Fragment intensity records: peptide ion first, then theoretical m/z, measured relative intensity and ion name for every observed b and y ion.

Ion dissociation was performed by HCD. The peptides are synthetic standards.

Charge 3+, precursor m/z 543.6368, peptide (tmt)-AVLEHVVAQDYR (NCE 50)
<peaks>
850.442(3%) "y7"
779.461(2%) "b5"
751.373(7%) "y6"
652.305(6%) "y5"
642.402(60%) "b4"
581.268(1%) "y4"
513.360(55%) "b3"
453.209(2%) "y3"
400.276(99%) "b2"
390.234(23%) "b5^2+"
338.182(100%) "y2"
301.207(71%) "b1"
175.119(38%) "y1"
</peaks>

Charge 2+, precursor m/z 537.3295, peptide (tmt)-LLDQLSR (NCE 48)
<peaks>
812.508(1%) "b5"
731.405(7%) "y6"
699.424(23%) "b4"
618.321(7%) "y5"
571.365(100%) "b3"
503.294(56%) "y4"
456.338(31%) "b2"
375.235(9%) "y3"
343.254(56%) "b1"
262.151(14%) "y2"
175.119(69%) "y1"
</peaks>

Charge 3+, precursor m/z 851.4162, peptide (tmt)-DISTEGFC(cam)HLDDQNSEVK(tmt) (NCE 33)
<peaks>
1619.721(4%) "b12"
1413.717(9%) "y10"
1276.658(48%) "y9"
1163.574(85%) "y8"
1139.524(98%) "b8"
1088.986(5%) "b17^2+"
1048.547(64%) "y7"
1047.984(6%) "y16^2+"
1039.452(16%) "b16^2+"
979.493(87%) "b7"
974.931(6%) "b15^2+"
933.520(49%) "y6"
931.415(25%) "b14^2+"
889.422(10%) "y13^2+"
874.393(39%) "b13^2+"
860.912(8%) "y12^2+"
832.425(77%) "b6"
810.364(100%) "b12^2+"
805.462(58%) "y5"
787.378(16%) "y11^2+"
775.404(50%) "b5"
752.851(83%) "b11^2+"
707.362(37%) "y10^2+"
695.337(43%) "b10^2+"
691.419(62%) "y4"
646.361(18%) "b4"
638.795(99%) "b9^2+"
604.387(31%) "y3"
545.313(16%) "b3"
475.344(61%) "y2"
458.281(24%) "b2"
376.276(93%) "y1"
345.197(41%) "b1"
</peaks>

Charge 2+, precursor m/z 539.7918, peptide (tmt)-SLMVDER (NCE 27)
<peaks>
904.465(3%) "b6"
775.422(48%) "b5"
660.395(3%) "b4"
561.327(4%) "b3"
430.286(2%) "b2"
317.202(2%) "b1"
304.162(100%) "y2"
175.119(10%) "y1"
</peaks>

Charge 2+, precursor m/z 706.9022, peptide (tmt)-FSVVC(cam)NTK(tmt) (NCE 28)
<peaks>
1036.566(48%) "y7"
949.534(22%) "y6"
936.481(17%) "b6"
850.465(71%) "y5"
822.438(20%) "b5"
751.397(100%) "y4"
662.407(63%) "b4"
591.366(38%) "y3"
563.339(89%) "b3"
477.323(32%) "y2"
464.271(66%) "b2"
377.239(89%) "b1"
376.276(53%) "y1"
</peaks>

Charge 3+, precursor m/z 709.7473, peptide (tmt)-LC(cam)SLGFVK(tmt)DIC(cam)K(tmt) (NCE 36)
<peaks>
1537.918(1%) "y9"
1424.834(6%) "y8"
1367.812(2%) "y7"
1220.744(5%) "y6"
1121.675(12%) "y5"
1006.559(15%) "b7"
907.491(26%) "b6"
892.994(63%) "y11^2+"
876.483(11%) "b11^2+"
812.978(25%) "y10^2+"
796.468(15%) "b10^2+"
769.462(15%) "y9^2+"
764.417(34%) "y4"
760.422(23%) "b5"
739.926(100%) "b9^2+"
712.920(31%) "y8^2+"
703.401(21%) "b4"
684.410(11%) "y7^2+"
682.412(23%) "b8^2+"
649.390(66%) "y3"
610.875(15%) "y6^2+"
590.317(18%) "b3"
561.341(23%) "y5^2+"
536.306(34%) "y2"
503.285(20%) "b2"
376.276(29%) "y1"
343.254(46%) "b1"
</peaks>